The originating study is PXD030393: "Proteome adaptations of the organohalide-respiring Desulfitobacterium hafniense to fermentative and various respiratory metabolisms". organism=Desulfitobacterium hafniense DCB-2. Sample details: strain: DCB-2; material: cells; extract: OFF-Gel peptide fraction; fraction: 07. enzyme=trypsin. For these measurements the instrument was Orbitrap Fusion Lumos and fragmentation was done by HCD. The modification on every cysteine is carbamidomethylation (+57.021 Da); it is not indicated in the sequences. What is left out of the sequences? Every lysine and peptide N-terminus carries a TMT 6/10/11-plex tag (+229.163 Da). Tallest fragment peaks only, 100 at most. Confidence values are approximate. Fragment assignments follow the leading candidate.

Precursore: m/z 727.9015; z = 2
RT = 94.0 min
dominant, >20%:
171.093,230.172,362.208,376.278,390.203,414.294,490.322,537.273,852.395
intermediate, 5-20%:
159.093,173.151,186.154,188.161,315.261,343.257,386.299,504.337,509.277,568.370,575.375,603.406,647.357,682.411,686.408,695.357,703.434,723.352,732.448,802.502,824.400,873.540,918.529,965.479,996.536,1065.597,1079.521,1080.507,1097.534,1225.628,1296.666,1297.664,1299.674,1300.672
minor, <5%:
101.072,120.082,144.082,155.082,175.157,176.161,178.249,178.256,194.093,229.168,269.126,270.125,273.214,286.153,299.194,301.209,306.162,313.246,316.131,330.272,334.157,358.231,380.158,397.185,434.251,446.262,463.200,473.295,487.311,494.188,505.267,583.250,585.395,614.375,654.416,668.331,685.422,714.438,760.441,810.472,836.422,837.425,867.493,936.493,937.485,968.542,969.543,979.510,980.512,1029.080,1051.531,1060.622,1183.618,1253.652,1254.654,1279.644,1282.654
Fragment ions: y1 = 376.28, y2 = 490.32, y3 = 603.41, y4 = 732.45, y5 = 918.53, y6 = 1065.60, b1 = 390.20, b2 = 537.27, b3 = 723.35, b4 = 852.40, b5 = 965.48, b6 = 1079.52, y2-NH3 = 473.30, y3-H2O = 585.40, y4-H2O = 714.44, a1 = 362.21, a2 = 509.28, a3 = 695.36, a4 = 824.40, a5 = 937.49, a6 = 1051.53, FWE internal = 463.20, imm F = 120.08, imm W = 159.09, whole tag = 230.17
Candidate sequences:
1. CFWEINK, probability 99%
Error: +6.2 ppm; Bonds covered: 6 of 6; Protein's organism: Desulfitobacterium hafniense